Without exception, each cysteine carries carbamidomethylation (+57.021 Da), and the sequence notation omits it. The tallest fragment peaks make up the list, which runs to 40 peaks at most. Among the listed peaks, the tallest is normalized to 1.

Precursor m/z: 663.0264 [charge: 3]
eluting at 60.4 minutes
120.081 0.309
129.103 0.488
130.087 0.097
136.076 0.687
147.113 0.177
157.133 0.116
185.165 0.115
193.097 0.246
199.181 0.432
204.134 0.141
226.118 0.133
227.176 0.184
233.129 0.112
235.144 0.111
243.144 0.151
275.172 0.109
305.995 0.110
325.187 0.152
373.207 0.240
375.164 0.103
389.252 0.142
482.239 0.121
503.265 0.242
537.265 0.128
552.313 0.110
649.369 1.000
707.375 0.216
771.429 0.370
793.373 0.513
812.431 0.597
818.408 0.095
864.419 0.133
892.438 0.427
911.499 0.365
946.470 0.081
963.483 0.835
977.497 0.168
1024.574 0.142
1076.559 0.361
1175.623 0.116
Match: KGLDYSEVAIVYPYNKK
Confidence in the match: strong, 90%
Mods: none; Molecular formula: C93H143N21O27; Calculated monoisotopic mass: 1986.0462 Da; Error: +5.6 ppm; Intensity explained: 63%; Cleavages seen: 9 of 16; Organism: Clostridioides difficile; Neutral mass: 1986.057 Da; Residues the ladder does not order: K1-E7, N15-K16
Matched peaks: 147.113 = y1 | 389.252 = y3 | 552.313 = y4 | 649.369 = y5 | 325.187 = y5^2 | 812.431 = y6 | 911.499 = y7 | 1024.574 = y8 | 793.373 = b7 | 892.438 = b8 | 963.483 = b9 | 482.239 = b9^2 | 1076.559 = b10 | 1175.623 = b11 | 129.103 = y1-H2O | 130.087 = y1-NH3 | 243.144 = NK internal | 375.164 = PYN internal | 136.076 = imm Y

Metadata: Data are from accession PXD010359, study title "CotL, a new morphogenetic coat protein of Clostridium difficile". organism=Clostridioides difficile 630. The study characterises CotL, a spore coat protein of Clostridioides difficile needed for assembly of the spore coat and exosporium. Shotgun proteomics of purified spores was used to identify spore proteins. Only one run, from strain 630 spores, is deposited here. Sample conditions: strain: 630; material: spores; extract: total spore proteins, urea 8 M. The proteins were cleaved with trypsin. Instrument used: Q Exactive HF. Fragmentation used: HCD.